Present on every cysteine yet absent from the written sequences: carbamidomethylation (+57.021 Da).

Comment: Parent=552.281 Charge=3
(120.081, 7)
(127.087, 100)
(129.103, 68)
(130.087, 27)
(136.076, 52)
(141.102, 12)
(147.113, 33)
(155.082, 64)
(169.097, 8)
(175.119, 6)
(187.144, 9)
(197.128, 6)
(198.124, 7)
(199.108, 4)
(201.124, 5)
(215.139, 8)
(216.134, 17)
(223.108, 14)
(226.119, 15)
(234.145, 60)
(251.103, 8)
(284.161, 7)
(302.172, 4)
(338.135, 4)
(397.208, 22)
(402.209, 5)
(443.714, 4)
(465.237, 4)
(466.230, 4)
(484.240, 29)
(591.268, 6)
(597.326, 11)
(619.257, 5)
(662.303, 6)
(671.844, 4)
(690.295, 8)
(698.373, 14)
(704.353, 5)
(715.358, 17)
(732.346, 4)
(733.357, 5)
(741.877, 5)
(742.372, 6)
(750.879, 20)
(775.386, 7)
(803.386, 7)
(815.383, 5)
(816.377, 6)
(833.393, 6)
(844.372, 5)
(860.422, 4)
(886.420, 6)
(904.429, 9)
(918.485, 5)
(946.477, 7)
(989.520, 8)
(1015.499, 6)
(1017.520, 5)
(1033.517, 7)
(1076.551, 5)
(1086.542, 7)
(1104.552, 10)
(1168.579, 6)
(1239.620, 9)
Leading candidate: GPASSRCQLTLSYSK, almost certain
Molecular formula: C69H115N21O24S
Theoretical neutral mass: 1653.8145 Da
Explained intensity: 80%
Bond coverage: 10 of 14
Order not shown by the fragments: G1-P2, S5-Q8
Assignments: a2 127.087, y1-H2O 129.103, y1-NH3 130.087, Y immonium 136.076, int PA-CO 141.102, y1 147.113, b2 155.082, int PA 169.097, int LT-CO 187.144, int LT-H2O 197.128, a3 198.124, y3^2 199.108, int LS 201.124, int LT 215.139, y2-H2O 216.134, int SY-CO 223.108, b3 226.119, y2 234.145, int SY 251.103, int TLS-H2O 284.161, int TLS 302.172, int SYS 338.135, y3 397.208, int ASSR 402.209, int TLSY 465.237, y4-H2O 466.230, y4 484.240, y5 597.326, y11^2 671.844, y6 698.373, y12^2 715.358, y13-H2O^2 741.877, y13-NH3^2 742.372, y13^2 750.879, a8 816.377, b8 844.372

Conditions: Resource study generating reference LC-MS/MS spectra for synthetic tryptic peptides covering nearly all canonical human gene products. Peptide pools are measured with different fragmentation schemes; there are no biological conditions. Sample conditions: run type: standard. Fragmentation was done with HCD. The peptides are synthetic standards.